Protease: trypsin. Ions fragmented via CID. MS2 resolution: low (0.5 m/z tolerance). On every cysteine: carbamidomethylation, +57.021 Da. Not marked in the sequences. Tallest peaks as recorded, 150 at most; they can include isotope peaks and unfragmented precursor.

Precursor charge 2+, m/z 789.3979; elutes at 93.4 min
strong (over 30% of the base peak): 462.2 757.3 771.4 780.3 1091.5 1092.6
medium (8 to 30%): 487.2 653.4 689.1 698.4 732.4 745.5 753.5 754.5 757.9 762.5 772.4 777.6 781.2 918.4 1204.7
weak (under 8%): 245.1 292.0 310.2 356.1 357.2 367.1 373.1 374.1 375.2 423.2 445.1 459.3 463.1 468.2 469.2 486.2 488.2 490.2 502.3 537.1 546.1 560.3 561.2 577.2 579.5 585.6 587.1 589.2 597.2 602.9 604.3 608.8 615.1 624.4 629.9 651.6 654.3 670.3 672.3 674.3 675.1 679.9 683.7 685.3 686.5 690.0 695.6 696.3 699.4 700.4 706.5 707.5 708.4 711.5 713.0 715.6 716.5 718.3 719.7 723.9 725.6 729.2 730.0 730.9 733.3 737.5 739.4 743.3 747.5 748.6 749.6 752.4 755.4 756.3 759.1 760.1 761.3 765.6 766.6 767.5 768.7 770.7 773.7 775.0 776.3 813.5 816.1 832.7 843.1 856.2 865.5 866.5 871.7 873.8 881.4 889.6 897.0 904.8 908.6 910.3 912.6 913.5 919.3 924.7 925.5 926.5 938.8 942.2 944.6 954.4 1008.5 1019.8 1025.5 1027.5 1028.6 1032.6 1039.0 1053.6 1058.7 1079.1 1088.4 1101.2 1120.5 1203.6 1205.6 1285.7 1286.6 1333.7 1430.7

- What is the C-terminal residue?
  Arginine, written R.

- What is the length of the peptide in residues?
  Residue count: 13.

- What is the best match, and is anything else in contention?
  #1 M[Oxidation]PELPELVYDSLR [99%]

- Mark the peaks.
  245.1 (b2) | 356.1 (b3-H2O) | 374.1 (b3) | 487.2 (b4) | 488.2 (b4 isotope) | 490.2 (y4) | 653.4 (y5) | 752.4 (y6) | 780.3 (precursor-H2O++) | 865.5 (y7) | 866.5 (y7 isotope) | 925.5 (b8) | 926.5 (b8 isotope) | 1091.5 (y9) | 1092.6 (y9 isotope) | 1203.6 (b10) | 1204.7 (y10) | 1205.6 (y10 isotope) | 1333.7 (y11) | 1430.7 (y12)

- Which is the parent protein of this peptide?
  Probable protein kinase UbiB (ubiB, P0A6A1), residues 461 to 473.

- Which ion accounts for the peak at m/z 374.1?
  At m/z 374.1 the ion is b3, which denotes the first 3 residues (MPE), charge 1+.